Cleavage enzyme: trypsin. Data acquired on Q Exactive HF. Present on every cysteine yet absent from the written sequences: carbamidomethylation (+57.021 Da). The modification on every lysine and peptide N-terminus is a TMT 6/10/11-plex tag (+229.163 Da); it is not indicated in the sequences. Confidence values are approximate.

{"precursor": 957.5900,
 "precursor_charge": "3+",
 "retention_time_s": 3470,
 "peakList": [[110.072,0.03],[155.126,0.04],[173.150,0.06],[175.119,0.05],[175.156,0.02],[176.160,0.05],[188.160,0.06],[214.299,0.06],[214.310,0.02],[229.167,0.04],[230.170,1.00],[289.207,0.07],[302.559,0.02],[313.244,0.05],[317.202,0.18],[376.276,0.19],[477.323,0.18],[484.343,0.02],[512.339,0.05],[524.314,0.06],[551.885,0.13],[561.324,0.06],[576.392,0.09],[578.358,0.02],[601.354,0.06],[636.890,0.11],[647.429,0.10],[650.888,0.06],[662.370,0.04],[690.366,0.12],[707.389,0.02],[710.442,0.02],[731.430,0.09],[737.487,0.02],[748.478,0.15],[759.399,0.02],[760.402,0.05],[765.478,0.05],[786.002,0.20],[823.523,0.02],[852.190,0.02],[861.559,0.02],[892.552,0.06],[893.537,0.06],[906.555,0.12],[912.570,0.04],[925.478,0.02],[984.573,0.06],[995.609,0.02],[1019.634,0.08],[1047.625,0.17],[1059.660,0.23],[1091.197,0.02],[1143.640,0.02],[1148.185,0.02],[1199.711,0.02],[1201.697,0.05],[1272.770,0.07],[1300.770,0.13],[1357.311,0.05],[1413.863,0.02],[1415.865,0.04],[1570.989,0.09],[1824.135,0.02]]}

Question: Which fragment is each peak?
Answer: y1 (376.28); y2 (477.32); y3 (576.39); y4 (647.43); y5 (748.48); y6 (861.56); y8 (1059.66); y11 (1570.99); y11^2+ (786.00); y14 (1824.14); y14^2+ (912.57); y15^2+ (1091.20); y18^3+ (852.19); b1 (317.20); b3 (561.32); b4 (690.37); b5 (1047.63); b5^2+ (524.31); b7 (1201.70); b7^2+ (601.35); b8 (1300.77); b8^2+ (650.89); b11^2+ (906.56); b16^2+ (1148.19); a1 (289.21); a4 (662.37); a5 (1019.63); a8 (1272.77); int KPG (512.34); int PGKPT (710.44); int PFEK (731.43); int PGVPGK (765.48); int PGKPTI (823.52); whole tag (230.17)

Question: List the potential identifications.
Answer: SPFEKPGVPGKPTITAVTK
Match confidence: 99%